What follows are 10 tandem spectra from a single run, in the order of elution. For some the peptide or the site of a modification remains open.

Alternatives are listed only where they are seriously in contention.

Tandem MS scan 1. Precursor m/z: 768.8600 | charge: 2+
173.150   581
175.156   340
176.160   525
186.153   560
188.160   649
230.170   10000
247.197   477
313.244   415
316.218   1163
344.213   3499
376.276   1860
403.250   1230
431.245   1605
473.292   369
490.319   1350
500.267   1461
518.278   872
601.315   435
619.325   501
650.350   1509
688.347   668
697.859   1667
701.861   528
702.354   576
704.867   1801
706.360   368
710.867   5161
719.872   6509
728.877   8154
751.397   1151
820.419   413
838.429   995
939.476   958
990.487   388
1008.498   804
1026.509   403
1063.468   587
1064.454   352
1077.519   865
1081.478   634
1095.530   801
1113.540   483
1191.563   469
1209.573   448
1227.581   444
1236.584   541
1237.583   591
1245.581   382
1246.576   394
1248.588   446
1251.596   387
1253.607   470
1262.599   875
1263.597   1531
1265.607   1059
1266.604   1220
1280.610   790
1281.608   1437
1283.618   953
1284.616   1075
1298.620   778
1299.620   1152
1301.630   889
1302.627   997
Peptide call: (+229.16)-NSSTS(+79.97)TC(+57.02)NK(+229.16) (0.50); (+229.16)-NSS(+79.97)TSTC(+57.02)NK(+229.16) (0.30); (+229.16)-NSST(+79.97)STC(+57.02)NK(+229.16) (0.15); (+229.16)-NSSTST(+79.97)C(+57.02)NK(+229.16) (0.05)
Too few site-determining ions to place the modification firmly.
Protein match: Uncharacterized protein (PF3D7_0108300, Q8I259)
Annotation (best match): intact tag (230.170) | p-H3PO4++ (719.872) | b1 (344.213) | y1 (376.276) | b2 (431.245) | y3 (650.350) | b3-H2O (500.267) | y2 (490.319) | a2 (403.250) | a1 (316.218) | y4 (751.397) | b3 (518.278) | y7-H3PO4 (1008.498) | y8-H3PO4 (1095.530) | b5-H3PO4 (688.347) | b8-H3PO4 (1063.468) | b4 (619.325) | b4-H2O (601.315) | y5-H3PO4 (820.419) | y2-NH3 (473.292)

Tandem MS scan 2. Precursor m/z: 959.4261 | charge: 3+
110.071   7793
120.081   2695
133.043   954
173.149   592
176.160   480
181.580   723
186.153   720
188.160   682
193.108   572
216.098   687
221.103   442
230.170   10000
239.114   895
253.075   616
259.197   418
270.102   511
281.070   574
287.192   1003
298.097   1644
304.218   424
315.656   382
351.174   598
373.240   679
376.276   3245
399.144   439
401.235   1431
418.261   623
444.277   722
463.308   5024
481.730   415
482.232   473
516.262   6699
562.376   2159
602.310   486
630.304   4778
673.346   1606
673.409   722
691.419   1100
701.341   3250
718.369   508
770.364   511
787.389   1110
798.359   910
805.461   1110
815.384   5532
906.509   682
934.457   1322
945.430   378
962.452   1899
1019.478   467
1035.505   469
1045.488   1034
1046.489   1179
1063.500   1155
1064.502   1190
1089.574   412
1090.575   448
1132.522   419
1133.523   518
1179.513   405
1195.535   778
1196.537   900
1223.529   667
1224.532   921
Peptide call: (+229.16)-GNDNANFTC(+57.02)HTNNS(+79.97)NTNEVSK(+229.16) (0.75); (+229.16)-GNDNANFTC(+57.02)HT(+79.97)NNSNTNEVSK(+229.16) (0.15)
Too few site-determining ions to place the modification firmly.
Protein match: Ubiquitin carboxyl-terminal hydrolase, putative (PF3D7_0726500, Q8IBJ1)
Annotation (best match): intact tag (230.170) | Imm-H (110.071) | b3 (516.262) | b6 (815.384) | y2 (463.308) | b4 (630.304) | b5 (701.341) | y1 (376.276) | Imm-F (120.081) | y3 (562.376) | b7 (962.452) | internal-C(+57.02)H (298.097) | a5 (673.346) | b2 (401.235) | a7 (934.457) | b8 isotope (1064.502) | b8-H2O isotope (1046.489) | b8 (1063.500) | a6 (787.389) | y5 (805.461) | y4 (691.419) | b8-H2O (1045.488) | b1 (287.192) | Imm-C(cam) (133.043) | b9 isotope (1224.532) | b6-NH3 (798.359) | a9 isotope (1196.537) | internal-HT (239.114) | a9 (1195.535) | y4-H2O (673.409) | internal-TN (216.098) | y6 (906.509) | a2 (373.240) | b9 (1223.529) | internal-C(+57.02)H-CO (270.102) | y9-H3PO4++ (602.310) | a8 (1035.505) | y8-H3PO4 isotope (1090.575) | internal-HT-H2O (221.103) | internal-TC(+57.02)H (399.144) | a1 (259.197) | y8-H3PO4 (1089.574) | b7-NH3 (945.430)

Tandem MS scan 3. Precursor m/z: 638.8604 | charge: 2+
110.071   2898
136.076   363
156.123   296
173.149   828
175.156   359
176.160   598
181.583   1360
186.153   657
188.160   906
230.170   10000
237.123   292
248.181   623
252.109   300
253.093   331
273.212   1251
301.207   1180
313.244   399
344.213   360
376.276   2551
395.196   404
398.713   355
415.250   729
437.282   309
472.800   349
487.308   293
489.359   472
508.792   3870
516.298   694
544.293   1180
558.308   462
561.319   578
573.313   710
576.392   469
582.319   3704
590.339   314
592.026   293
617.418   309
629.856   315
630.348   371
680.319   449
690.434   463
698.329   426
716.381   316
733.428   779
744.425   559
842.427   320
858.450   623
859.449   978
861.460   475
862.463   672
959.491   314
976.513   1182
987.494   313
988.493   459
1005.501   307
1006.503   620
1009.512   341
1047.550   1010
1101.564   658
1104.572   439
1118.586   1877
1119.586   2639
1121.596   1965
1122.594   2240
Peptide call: (+229.16)-ANEIEDK(+229.16) (0.65); (+229.16)-ANEK(+229.16)DEL (0.20)
More than one peptide fits the precursor and some of the fragments.
Annotation (best match): intact tag (230.170) | y1 (376.276) | a1 (273.212) | y6 (976.513) | b1 (301.207) | b3 (544.293) | y4 (733.428) | b2 (415.250) | a3 (516.298) | p-NH3++ (630.348) | p-H2O++ (629.856) | y6-NH3 (959.491)

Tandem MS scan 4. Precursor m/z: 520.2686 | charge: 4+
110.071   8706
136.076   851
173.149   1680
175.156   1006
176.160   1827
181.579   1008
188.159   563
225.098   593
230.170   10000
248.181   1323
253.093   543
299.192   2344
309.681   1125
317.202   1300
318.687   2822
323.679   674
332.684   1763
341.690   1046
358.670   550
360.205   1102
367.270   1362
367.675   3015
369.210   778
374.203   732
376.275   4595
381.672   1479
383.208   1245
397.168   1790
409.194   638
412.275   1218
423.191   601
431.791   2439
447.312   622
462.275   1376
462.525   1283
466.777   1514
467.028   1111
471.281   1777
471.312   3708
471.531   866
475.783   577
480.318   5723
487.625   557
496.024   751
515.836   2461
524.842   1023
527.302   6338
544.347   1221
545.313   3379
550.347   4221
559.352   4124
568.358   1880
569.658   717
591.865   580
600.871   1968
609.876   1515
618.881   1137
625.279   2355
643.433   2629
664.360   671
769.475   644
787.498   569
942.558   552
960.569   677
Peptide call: (+229.16)-S(+79.97)LDHTSS(+79.97)VEK(+229.16)K(+229.16) (0.45); (+229.16)-S(+79.97)LDHTS(+79.97)SVEK(+229.16)K(+229.16) (0.30); (+229.16)-S(+79.97)LDHT(+79.97)SSVEK(+229.16)K(+229.16) (0.25)
Too few site-determining ions to place the modification firmly.
Protein match: WD repeat-containing protein (PF3D7_0606600, C6KSR4)
Annotation (best match): intact tag (230.170) | Imm-H (110.071) | b3-H3PO4 (527.302) | y1 (376.275) | y6-H3PO4++ (559.352) | y5-H3PO4++ (515.836) | y3++ (431.791) | b3 (625.279) | b1 (397.168) | b4-H3PO4++ (332.684) | y7-H3PO4++ (609.876) | b4++ (381.672) | y2++ (367.270) | b5-H3PO4++ (383.208) | b2-H3PO4 (412.275) | b4-H3PO4 (664.360) | b5-H2O++ (423.191)

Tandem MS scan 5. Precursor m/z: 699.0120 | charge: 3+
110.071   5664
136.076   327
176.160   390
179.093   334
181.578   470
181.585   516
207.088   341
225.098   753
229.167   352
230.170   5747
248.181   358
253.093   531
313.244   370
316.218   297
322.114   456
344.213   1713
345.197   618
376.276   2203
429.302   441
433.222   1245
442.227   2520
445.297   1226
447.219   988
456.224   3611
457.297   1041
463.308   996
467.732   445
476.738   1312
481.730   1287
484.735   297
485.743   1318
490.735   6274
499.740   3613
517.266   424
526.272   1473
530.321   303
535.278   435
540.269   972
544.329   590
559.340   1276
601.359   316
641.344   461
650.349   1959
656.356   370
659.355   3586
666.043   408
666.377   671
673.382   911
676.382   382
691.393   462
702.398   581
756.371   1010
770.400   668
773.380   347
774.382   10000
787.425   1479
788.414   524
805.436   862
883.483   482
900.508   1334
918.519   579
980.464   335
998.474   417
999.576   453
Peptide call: (+229.16)-NISDDHS(+79.97)VLNNNSK(+229.16) (0.99)
Chemical formula: C78[13C]8H142N23[15N]2O33P | Calculated monoisotopic mass: 2094.0149 Da | Protein match: Protein transport protein SEC7, putative (PF3D7_1442900, Q8IL42) | Residues the ladder does not order: S7-V8
Annotation: b5 (774.382) | b7-H3PO4++ (490.735) | intact tag (230.170) | Imm-H (110.071) | b6++ (456.224) | b4 (659.355) | y1 (376.276) | b1 (344.213) | y5-H2O (787.425) | y6-H2O (900.508) | y3-H2O (559.340) | y2-H2O (445.297) | b2 (457.297) | b5-H2O (756.371) | y2 (463.308) | b6-H2O++ (447.219) | b8-H3PO4++ (540.269) | y4-H2O (673.382) | y5 (805.436) | internal-DH-CO (225.098) | b3 (544.329) | y6 (918.519) | internal-DH (253.093) | y5-NH3 (788.414) | y4 (691.393) | b4-H2O (641.344) | y7-H2O (999.576) | a2 (429.302) | b7-H3PO4 (980.464) | a1 (316.218)

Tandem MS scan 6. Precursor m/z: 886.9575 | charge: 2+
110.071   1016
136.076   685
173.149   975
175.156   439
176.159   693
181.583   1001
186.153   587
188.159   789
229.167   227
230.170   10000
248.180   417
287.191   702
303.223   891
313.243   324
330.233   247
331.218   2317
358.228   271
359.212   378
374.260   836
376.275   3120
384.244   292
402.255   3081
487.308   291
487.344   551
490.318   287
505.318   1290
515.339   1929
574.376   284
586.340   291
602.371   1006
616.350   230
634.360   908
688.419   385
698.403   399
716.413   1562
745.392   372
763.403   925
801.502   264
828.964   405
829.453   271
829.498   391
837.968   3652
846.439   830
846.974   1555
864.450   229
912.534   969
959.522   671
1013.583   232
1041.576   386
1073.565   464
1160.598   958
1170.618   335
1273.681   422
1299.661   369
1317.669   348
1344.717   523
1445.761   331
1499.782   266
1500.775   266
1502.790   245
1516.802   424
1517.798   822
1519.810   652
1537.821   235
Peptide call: (+229.16)-TALSNLT(+79.97)EEEK(+229.16) (0.99)
Chemical formula: C67[13C]8H128N15[15N]2O29P | Calculated monoisotopic mass: 1771.9011 Da | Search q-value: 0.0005 | Protein match: Uncharacterized protein (PF3D7_0710700, Q8IBY3) | Residues the ladder does not order: none
Annotation: intact tag (230.170) | p-H3PO4++ (837.968) | y1 (376.275) | b2 (402.255) | b1 (331.218) | b3 (515.339) | b5 (716.413) | y2 (505.318) | b4 (602.371) | b7-H3PO4 (912.534) | y8-H3PO4 (1160.598) | y4 (763.403) | y3 (634.360) | a1 (303.223) | a2 (374.260) | y5-H3PO4 (846.439) | y6-H3PO4 (959.522) | a3 (487.344) | y10-H3PO4 (1344.717) | y7-H3PO4 (1073.565) | y9-H3PO4 (1273.681) | b5-H2O (698.403) | b6 (829.498) | b8-H3PO4 (1041.576) | a5 (688.419) | y4-H2O (745.392) | b10-H3PO4 (1299.661) | b9-H3PO4 (1170.618) | b2-H2O (384.244) | y2-H2O (487.308) | a4 (574.376) | a6 (801.502) | y3-H2O (616.350)

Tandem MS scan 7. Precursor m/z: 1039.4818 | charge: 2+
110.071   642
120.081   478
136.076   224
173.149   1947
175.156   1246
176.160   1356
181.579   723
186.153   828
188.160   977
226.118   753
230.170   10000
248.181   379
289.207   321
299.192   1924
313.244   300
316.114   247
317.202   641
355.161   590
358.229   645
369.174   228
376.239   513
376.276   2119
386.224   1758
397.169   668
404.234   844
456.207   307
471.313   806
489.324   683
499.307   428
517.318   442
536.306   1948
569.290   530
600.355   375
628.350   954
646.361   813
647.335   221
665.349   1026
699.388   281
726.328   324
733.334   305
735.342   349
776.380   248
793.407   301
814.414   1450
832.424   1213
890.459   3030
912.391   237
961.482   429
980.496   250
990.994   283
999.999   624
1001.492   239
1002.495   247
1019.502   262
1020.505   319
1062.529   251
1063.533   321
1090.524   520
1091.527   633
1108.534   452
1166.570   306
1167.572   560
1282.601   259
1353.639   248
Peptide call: (+229.16)-S(+79.97)SIEADFEPQEC(+57.02)K(+229.16) (0.75); (+229.16)-SS(+79.97)IEADFEPQEC(+57.02)K(+229.16) (0.25)
Too few site-determining ions to place the modification firmly.
Protein match: Coronin (PF3D7_1251200, Q8I4S2)
Annotation (best match): intact tag (230.170) | y5 (890.459) | y1 (376.276) | y2 (536.306) | b2-H3PO4 (386.224) | b6-H3PO4 (814.414) | y3 (665.349) | b4-H3PO4 (628.350) | b1 (397.169) | b8-H3PO4 isotope (1091.527) | internal-EPQ (355.161) | a3 (569.290) | b8-H3PO4 (1090.524) | Imm-F (120.081) | b7-H3PO4 (961.482) | b3-H3PO4 (499.307) | b4 (726.328) | y6 isotope (1020.505) | a2 (456.207) | y7 (1166.570) | y4 (793.407) | b5-H3PO4 (699.388) | y6 (1019.502) | y4-NH3 (776.380) | y6-H2O isotope (1002.495) | internal-EAD (316.114) | y6-H2O (1001.492) | b6 (912.391) | a1 (369.174) | y3-H2O (647.335)

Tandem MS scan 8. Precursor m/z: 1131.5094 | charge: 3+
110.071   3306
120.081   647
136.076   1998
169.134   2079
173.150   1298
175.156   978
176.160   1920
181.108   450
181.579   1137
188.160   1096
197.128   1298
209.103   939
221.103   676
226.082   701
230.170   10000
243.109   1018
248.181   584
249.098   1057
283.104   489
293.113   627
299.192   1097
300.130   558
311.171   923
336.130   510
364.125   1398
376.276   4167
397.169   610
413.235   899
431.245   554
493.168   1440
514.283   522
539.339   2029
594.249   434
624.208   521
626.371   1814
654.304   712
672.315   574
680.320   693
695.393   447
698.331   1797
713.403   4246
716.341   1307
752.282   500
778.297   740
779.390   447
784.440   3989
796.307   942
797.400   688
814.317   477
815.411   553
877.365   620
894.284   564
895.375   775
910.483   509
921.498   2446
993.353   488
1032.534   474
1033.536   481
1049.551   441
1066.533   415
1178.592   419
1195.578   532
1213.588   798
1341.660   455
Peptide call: (+229.16)-S(+79.97)NTSDVLS(+79.97)SEPVNQGFYEQHASSYK(+229.16) (0.35); (+229.16)-S(+79.97)NTSDVLSS(+79.97)EPVNQGFYEQHASSYK(+229.16) (0.20); (+229.16)-S(+79.97)NTS(+79.97)DVLSSEPVNQGFYEQHASSYK(+229.16) (0.20); (+229.16)-SNT(+79.97)SDVLS(+79.97)SEPVNQGFYEQHASSYK(+229.16) (0.05)
Too few site-determining ions to place the modification firmly.
Protein match: Probable ATP-dependent 6-phosphofructokinase (PF3D7_0915400, Q8I2Z8)
Annotation (best match): intact tag (230.170) | y4 (713.403) | y1 (376.276) | y5 (784.440) | Imm-H (110.071) | y6 (921.498) | internal-PV-CO (169.134) | y2 (539.339) | Imm-Y (136.076) | y3 (626.371) | b5-H3PO4 (716.341) | internal-PV (197.128) | internal-NQ (243.109) | b5-H2O (796.307) | internal-HA (209.103) | internal-PVN (311.171) | b2-H3PO4 (413.235) | b6-H2O (895.375) | Imm-F (120.081) | internal-YE (293.113) | b1 (397.169) | internal-NQG (300.130) | b6-H3PO4 (815.411) | b3-H3PO4 (514.283) | y7-NH3 isotope (1033.536) | b5 (814.317) | y7-NH3 (1032.534) | y9 (1341.660) | internal-HA-CO (181.108) | y4-H2O (695.393) | y7 (1049.551) | b3-H2O (594.249) | y8 (1178.592)

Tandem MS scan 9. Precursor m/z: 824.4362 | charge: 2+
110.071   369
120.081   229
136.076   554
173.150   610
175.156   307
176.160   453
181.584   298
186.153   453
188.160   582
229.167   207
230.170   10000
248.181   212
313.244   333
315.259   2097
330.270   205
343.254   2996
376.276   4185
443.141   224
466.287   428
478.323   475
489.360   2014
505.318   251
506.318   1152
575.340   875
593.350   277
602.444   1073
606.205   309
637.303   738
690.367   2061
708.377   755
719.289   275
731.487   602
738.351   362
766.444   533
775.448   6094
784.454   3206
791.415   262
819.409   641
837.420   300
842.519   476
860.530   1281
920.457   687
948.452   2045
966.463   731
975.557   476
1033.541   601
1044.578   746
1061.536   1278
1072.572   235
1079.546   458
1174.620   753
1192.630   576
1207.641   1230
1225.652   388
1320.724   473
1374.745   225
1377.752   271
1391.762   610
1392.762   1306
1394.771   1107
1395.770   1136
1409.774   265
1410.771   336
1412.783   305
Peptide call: (+229.16)-LYS(+79.97)DEEIIK(+229.16) (0.99)
Chemical formula: C66[13C]8H121N12[15N]2O25P | Calculated monoisotopic mass: 1646.8574 Da | Protein match: THO complex subunit 2, putative (PF3D7_1249800, Q8I4T6) | Residues the ladder does not order: none
Annotation: intact tag (230.170) | p-H3PO4++ (775.448) | y1 (376.276) | b1 (343.254) | a1 (315.259) | b4-H3PO4 (690.367) | b6-H3PO4 (948.452) | y2 (489.360) | y5 (860.530) | b7-H3PO4 (1061.536) | y8-H3PO4 (1207.641) | b2 (506.318) | y3 (602.444) | b3-H3PO4 (575.340) | b8-H3PO4 (1174.620) | y7-H3PO4 (1044.578) | b5-H3PO4 (819.409) | y4 (731.487) | Imm-Y (136.076) | y5-H2O (842.519) | y6 (975.557) | a2 (478.323)

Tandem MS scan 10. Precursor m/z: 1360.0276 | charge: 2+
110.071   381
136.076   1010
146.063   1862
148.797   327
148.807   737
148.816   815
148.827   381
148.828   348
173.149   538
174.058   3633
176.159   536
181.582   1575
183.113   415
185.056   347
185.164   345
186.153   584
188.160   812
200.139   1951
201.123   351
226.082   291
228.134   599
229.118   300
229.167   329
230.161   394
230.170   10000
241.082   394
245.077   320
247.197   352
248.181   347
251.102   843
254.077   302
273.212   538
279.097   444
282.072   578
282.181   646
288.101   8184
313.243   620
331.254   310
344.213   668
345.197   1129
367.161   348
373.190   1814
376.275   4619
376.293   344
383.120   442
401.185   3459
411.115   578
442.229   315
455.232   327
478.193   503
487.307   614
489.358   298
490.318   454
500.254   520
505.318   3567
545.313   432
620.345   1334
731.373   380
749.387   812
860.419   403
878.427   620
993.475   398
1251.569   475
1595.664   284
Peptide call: (+42.01)-MNLVDYEIS(+79.97)S(+79.97)DEENEEDEK(+229.16) (0.55); (+42.01)-MNLVDY(+79.97)EISS(+79.97)DEENEEDEK(+229.16) (0.25); (+42.01)-MNLVDY(+79.97)EIS(+79.97)SDEENEEDEK(+229.16) (0.15)
Too few site-determining ions to place the modification firmly.
Protein match: HCNGP-like protein (PF3D7_0502100, Q8I479)
Annotation (best match): intact tag (230.170) | b2 (288.101) | y1 (376.275) | b1 (174.058) | y2 (505.318) | b3 (401.185) | internal-NL-CO (200.139) | a1 (146.063) | a3 (373.190) | y3 (620.345) | Imm-Y (136.076) | internal-DY-CO (251.102) | y4 (749.387) | y5 (878.427) | y2-H2O (487.307) | internal-NL (228.134) | b4 (500.254) | internal-DY (279.097) | y5-H2O (860.419) | y4-H2O (731.373) | internal-DE (245.077) | internal-NLVD (442.229)

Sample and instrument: The sample derives from Plasmodium falciparum 3D7. Conditions of this sample: strain: 3D7 DiCre PP7-HA:loxP; material: schizonts (saponin-lysed parasite pellet); medium: RPMI 1640 with Albumax II in human erythrocytes; extract: SMOAC phosphopeptide enrichment, basic reversed-phase fractionation; tmt channels: vehicle (DMSO) vs rapamycin-induced PP7 disruption, 5 each; fraction: fraction 4. Peptides were generated by digestion with trypsin. Instrument: Orbitrap Eclipse; fragmentation: HCD.